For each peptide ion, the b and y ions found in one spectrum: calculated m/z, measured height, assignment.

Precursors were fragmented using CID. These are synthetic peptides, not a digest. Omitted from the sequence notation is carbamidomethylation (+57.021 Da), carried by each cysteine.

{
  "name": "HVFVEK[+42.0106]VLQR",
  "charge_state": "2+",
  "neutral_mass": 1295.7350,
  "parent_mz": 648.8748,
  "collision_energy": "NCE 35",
  "data": [[1060.61, 999, "y8"], [237.13, 220, "b2"], [913.55, 200, "y7"], [814.48, 150, "y6"], [685.44, 90, "y5"], [1159.68, 80, "y9"], [483.27, 70, "b4"], [994.57, 70, "b8"], [303.18, 50, "y2"], [384.20, 50, "b3"], [416.26, 50, "y3"], [515.33, 50, "y4"], [612.31, 50, "b5"], [881.49, 50, "b7"], [782.42, 40, "b6"], [1122.63, 40, "b9"], [580.35, 10, "y9++"]]
}

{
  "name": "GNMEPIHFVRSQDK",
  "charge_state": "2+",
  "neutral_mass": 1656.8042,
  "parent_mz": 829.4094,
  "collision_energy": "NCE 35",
  "data": [[756.36, 999, "b13++"], [613.84, 681, "y10++"], [1226.66, 477, "y10"], [732.40, 431, "y6"], [1016.53, 363, "y8"], [800.90, 250, "y13++"], [879.47, 250, "y7"], [633.33, 204, "y5"], [1025.49, 204, "b9"], [779.35, 182, "b7"], [508.77, 136, "y8++"], [926.42, 136, "b8"], [634.81, 114, "b11++"], [743.88, 114, "y12++"], [698.84, 91, "b12++"], [1181.59, 91, "b10"], [477.23, 68, "y4"], [642.29, 68, "b6"], [1129.61, 68, "y9"], [1396.68, 68, "b12"], [390.20, 45, "y3"], [440.24, 45, "y7++"], [529.21, 45, "b5"], [591.30, 45, "b10++"], [1268.62, 45, "b11"], [1355.71, 45, "y11"], [1511.71, 45, "b13"], [262.14, 23, "y2"], [303.11, 23, "b3"], [432.15, 23, "b4"], [463.71, 23, "b8++"], [513.25, 23, "b9++"], [678.36, 23, "y11++"]]
}

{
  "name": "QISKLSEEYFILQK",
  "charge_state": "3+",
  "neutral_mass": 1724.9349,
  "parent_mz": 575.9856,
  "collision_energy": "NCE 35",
  "data": [[570.36, 999, "b5"], [648.41, 60, "y5"], [742.90, 60, "y12++"], [501.34, 40, "y4"], [388.26, 30, "y3"], [811.47, 30, "y6"], [406.24, 20, "y6++"], [635.34, 10, "y10++"]]
}

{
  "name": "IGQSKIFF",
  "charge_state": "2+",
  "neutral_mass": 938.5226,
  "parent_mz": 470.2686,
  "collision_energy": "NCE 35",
  "data": [[774.45, 999, "b7"], [385.22, 599, "y6++"], [641.37, 539, "y5"], [166.09, 470, "y1"], [313.15, 470, "y2"], [627.38, 470, "b6"], [826.45, 430, "y7"], [769.42, 270, "y6"], [299.17, 170, "b3"], [387.73, 140, "b7++"], [171.11, 120, "b2"], [514.30, 120, "b5"], [554.33, 100, "y4"], [314.19, 60, "b6++"], [386.20, 60, "b4"], [426.24, 50, "y3"], [413.73, 20, "y7++"]]
}

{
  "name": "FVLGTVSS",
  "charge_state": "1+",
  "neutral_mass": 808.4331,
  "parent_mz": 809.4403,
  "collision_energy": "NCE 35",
  "data": [[617.37, 999, "b6"], [563.30, 500, "y6"], [518.30, 304, "b5"], [704.40, 304, "b7"], [450.22, 87, "y5"], [247.14, 43, "b2"], [360.23, 43, "b3"], [417.25, 43, "b4"]]
}

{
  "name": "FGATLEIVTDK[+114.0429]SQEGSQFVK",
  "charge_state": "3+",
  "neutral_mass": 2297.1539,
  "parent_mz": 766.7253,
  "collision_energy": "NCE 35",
  "data": [[1012.02, 999, "y17++"], [734.36, 649, "y12++"], [904.95, 559, "y15++"], [1076.05, 519, "y19++"], [1047.54, 509, "b10"], [961.50, 470, "y16++"], [665.36, 460, "y6"], [840.43, 460, "y14++"], [783.89, 430, "y13++"], [794.40, 320, "y7"], [831.46, 300, "b8"], [683.83, 240, "y11++"], [1009.49, 230, "y9"], [732.39, 220, "b7"], [626.32, 180, "y10++"], [490.27, 130, "b5"], [619.31, 120, "b6"], [922.46, 120, "y8"], [393.25, 100, "y3"], [608.34, 100, "y5"], [752.89, 90, "b13++"], [276.13, 80, "b3"], [377.18, 80, "b4"], [645.34, 80, "b11++"], [688.86, 80, "b12++"], [817.41, 80, "b14++"], [932.51, 70, "b9"], [953.46, 70, "b17++"], [1027.00, 70, "b18++"], [505.25, 60, "y9++"], [521.31, 60, "y4"], [1251.63, 50, "y10"], [1289.67, 50, "b11"], [261.16, 30, "y4++"], [461.74, 30, "y8++"], [845.92, 30, "b15++"], [889.43, 30, "b16++"], [246.18, 20, "y2"], [1366.66, 20, "y11"], [1467.71, 20, "y12"], [304.67, 10, "y5++"], [397.71, 10, "y7++"], [1376.71, 10, "b12"]]
}

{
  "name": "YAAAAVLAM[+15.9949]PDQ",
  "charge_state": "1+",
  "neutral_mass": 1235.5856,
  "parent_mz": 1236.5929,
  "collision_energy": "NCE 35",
  "data": [[878.44, 999, "b9"], [731.41, 130, "b8"], [860.42, 130, "y8"], [690.31, 100, "y6"], [1090.52, 80, "b11"], [660.37, 70, "b7"], [789.38, 60, "y7"], [506.19, 50, "y4"], [577.23, 40, "y5"], [359.16, 20, "y3"], [547.29, 20, "b6"], [931.46, 20, "y9"]]
}

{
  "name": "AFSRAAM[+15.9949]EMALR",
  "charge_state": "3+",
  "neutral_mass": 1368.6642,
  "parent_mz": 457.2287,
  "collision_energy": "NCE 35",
  "data": [[576.29, 999, "y10++"], [359.24, 180, "y3"], [619.32, 140, "y5"], [219.11, 100, "b2"], [376.18, 100, "b7++"], [440.70, 100, "b8++"], [533.28, 70, "b5"], [490.28, 60, "y4"], [506.22, 60, "b9++"], [288.20, 50, "y2"], [383.68, 50, "y6++"], [649.82, 50, "y11++"], [604.32, 40, "b6"], [302.66, 30, "b6++"], [541.74, 30, "b10++"], [175.12, 20, "y1"], [245.64, 20, "y4++"], [419.20, 20, "y7++"], [766.36, 20, "y6"], [880.40, 20, "b8"]]
}

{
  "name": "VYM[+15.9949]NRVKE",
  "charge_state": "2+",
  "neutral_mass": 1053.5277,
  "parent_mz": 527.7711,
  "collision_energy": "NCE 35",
  "data": [[478.24, 999, "y7++"], [779.39, 956, "b6"], [645.37, 869, "y5"], [454.24, 782, "b7++"], [792.40, 608, "y6"], [396.71, 391, "y6++"], [263.14, 261, "b2"], [276.16, 261, "y2"], [680.32, 261, "b5"], [375.22, 87, "y3"], [410.17, 87, "b3"], [907.48, 87, "b7"], [323.19, 43, "y5++"], [955.47, 43, "y7"]]
}

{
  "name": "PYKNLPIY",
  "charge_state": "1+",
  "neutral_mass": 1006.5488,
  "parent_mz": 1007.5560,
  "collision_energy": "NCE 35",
  "data": [[616.35, 999, "b5"], [826.48, 629, "b7"], [747.44, 110, "y6"], [389.22, 90, "b3"], [392.22, 60, "y3"], [503.26, 60, "b4"], [713.40, 60, "b6"], [505.30, 30, "y4"], [619.34, 20, "y5"], [910.50, 20, "y7"]]
}

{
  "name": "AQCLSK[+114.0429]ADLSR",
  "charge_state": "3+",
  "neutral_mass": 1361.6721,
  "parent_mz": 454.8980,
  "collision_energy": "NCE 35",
  "data": [[582.30, 999, "y9++"], [490.26, 450, "y4"], [561.30, 440, "y5"], [402.22, 320, "y6++"], [445.74, 320, "y7++"], [375.24, 230, "y3"], [502.28, 210, "y8++"], [200.10, 180, "b2"], [360.13, 180, "b3"], [494.73, 160, "b8++"], [560.25, 160, "b5"], [401.70, 130, "b6++"], [437.22, 130, "b7++"], [473.22, 130, "b4"], [262.15, 110, "y2"], [245.63, 30, "y4++"], [551.27, 30, "b9++"], [646.32, 30, "y10++"], [890.47, 30, "y7"], [175.12, 20, "y1"], [594.79, 20, "b10++"], [281.15, 10, "y5++"], [802.39, 10, "b6"], [803.44, 10, "y6"]]
}

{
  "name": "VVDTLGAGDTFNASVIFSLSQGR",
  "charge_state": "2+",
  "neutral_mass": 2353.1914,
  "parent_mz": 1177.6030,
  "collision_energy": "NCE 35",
  "data": [[907.50, 999, "y8"], [794.42, 899, "y7"], [1093.60, 500, "y10"], [647.35, 390, "y6"], [1278.68, 390, "y12"], [1698.84, 390, "y16"], [1826.90, 320, "y18"], [1526.80, 300, "y14"], [1560.79, 230, "b16"], [1425.75, 220, "y13"], [1006.57, 200, "y9"], [1164.64, 200, "y11"], [447.23, 190, "y4"], [1447.71, 180, "b15"], [1261.61, 170, "b13"], [1641.82, 150, "y15"], [1707.86, 130, "b17"], [1769.88, 130, "y17"], [970.50, 120, "y19++"], [560.32, 80, "y5"], [656.36, 80, "b7"], [929.46, 80, "b10"], [828.41, 70, "b9"], [913.96, 70, "y18++"], [1076.53, 70, "b11"], [1078.53, 70, "y21++"], [1907.97, 70, "b19"], [1348.64, 60, "b14"], [528.30, 50, "b5"], [713.38, 50, "b8"], [1021.02, 50, "y20++"], [1794.89, 50, "b18"], [1128.07, 30, "y22++"], [360.20, 20, "y3"], [585.32, 20, "b6"], [885.44, 20, "y17++"], [1190.57, 20, "b12"], [1995.01, 20, "b20"], [1939.99, 10, "y19"]]
}

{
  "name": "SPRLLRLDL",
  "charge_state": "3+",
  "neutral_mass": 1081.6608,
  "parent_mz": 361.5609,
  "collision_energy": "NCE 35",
  "data": [[476.29, 999, "b8++"], [498.32, 180, "y8++"], [132.10, 50, "y1"], [516.31, 50, "y4"], [418.78, 40, "b7++"], [449.80, 40, "y7++"], [247.13, 20, "y2"], [284.18, 20, "b5++"], [454.28, 10, "b4"]]
}

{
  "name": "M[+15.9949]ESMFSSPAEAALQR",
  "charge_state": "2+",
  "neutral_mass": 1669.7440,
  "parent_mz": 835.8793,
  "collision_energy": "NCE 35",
  "data": [[855.47, 999, "y8"], [1029.53, 719, "y10"], [942.50, 619, "y9"], [1176.60, 509, "y11"], [558.34, 260, "y5"], [642.23, 220, "b5"], [487.30, 200, "y4"], [816.29, 180, "b7"], [416.26, 150, "y3"], [729.26, 150, "b6"], [687.38, 130, "y6"], [1394.67, 130, "y13"], [1307.64, 120, "y12"], [1255.50, 110, "b12"], [277.09, 100, "b2"], [364.12, 90, "b3"], [1113.42, 90, "b10"], [495.16, 80, "b4"], [1184.46, 80, "b11"], [303.18, 70, "y2"], [1496.64, 70, "b14"], [697.84, 60, "y13++"], [1368.58, 60, "b13"], [984.38, 40, "b9"], [758.42, 30, "y7"], [762.36, 30, "y14++"], [588.80, 20, "y11++"], [428.24, 10, "y8++"]]
}